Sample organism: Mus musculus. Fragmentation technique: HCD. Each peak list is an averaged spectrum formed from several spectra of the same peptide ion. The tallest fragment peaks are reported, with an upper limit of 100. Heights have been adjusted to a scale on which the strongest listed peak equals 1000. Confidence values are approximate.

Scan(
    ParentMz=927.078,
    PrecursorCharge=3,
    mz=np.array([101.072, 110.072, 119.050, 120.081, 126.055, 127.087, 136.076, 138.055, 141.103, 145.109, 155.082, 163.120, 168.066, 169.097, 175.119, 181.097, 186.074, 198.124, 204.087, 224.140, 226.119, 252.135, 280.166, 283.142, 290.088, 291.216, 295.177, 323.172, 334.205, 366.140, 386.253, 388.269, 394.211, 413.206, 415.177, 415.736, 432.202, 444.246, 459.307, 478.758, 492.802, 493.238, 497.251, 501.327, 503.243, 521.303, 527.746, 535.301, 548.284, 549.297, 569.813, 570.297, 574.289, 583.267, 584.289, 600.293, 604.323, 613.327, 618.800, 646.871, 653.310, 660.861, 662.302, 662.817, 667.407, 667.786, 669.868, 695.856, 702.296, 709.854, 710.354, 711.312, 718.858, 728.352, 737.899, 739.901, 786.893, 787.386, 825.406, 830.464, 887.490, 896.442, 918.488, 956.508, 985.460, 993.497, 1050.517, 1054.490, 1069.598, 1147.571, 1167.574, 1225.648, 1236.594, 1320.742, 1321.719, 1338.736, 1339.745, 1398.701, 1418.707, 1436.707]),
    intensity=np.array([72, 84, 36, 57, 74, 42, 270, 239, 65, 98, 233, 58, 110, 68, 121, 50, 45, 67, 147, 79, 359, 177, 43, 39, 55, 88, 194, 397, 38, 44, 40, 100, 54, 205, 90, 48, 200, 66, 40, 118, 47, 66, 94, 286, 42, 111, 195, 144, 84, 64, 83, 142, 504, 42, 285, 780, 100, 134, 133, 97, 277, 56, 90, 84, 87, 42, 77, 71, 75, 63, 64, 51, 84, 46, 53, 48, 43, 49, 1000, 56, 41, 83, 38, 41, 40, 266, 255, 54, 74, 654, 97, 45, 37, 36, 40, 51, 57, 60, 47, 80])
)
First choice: [iTRAQ4plex]-LSRPS[Phospho]YGS[Phospho]IS[Phospho]SLPGPAPQPAPC[Carbamidomethyl]R
Reliability: 0.85
Also possible: [iTRAQ4plex]-LSRPS[Phospho]YGS[Phospho]ISS[Phospho]LPGPAPQPAPC[Carbamidomethyl]R (0.10)
Mods: an iTRAQ 4-plex tag on the N-terminus, phosphorylation on S5, phosphorylation on S8, phosphorylation on S10 and carbamidomethylation on C22
Formula: C108[13C]3H182N32[15N]O42P3S
Calculated mass: 2778.2125 Da
Share of listed intensity explained: 63%
Bond coverage: 12 of 22
Protein: Natural resistance-associated macrophage protein 1 (Slc11a1, P41251)
Position in protein: 10-32
Peak labels (first sequence): 101.07 is Imm-Q; 127.09 is int(PG-CO); 136.08 is Imm-Y; 141.10 is int(PA-CO); 145.11 is intact tag; 155.08 is int(PG); 169.10 is int(PA); 175.12 is y1; 198.12 is int(PQ-CO); 226.12 is int(PQ); 252.14 is int(PGP); 323.17 is int(PQP); 334.21 is b5-H3PO4 2+; 394.21 is int(PAPQ); 413.21 is y7 2+; 415.18 is y3-NH3; 415.74 is b6-H3PO4 2+; 432.20 is y3; 444.25 is b7-H3PO4 2+; 493.24 is b7 2+; 497.25 is y9 2+; 501.33 is b3; 503.24 is y4; 527.75 is b8-H3PO4 2+; 548.28 is int(PGPAPQ); 574.29 is y11 2+; 583.27 is y5-NH3; 584.29 is b9-H3PO4 2+; 600.29 is y5; 667.41 is b5-H3PO4; 667.79 is b10-H3PO4 2+; 728.35 is y6; 825.41 is y7; 830.46 is b6-H3PO4; 887.49 is b7-H3PO4; 896.44 is y8; 985.46 is b7; 993.50 is y9; 1050.52 is y10; 1054.49 is b8-H3PO4; 1147.57 is y11; 1167.57 is b9-H3PO4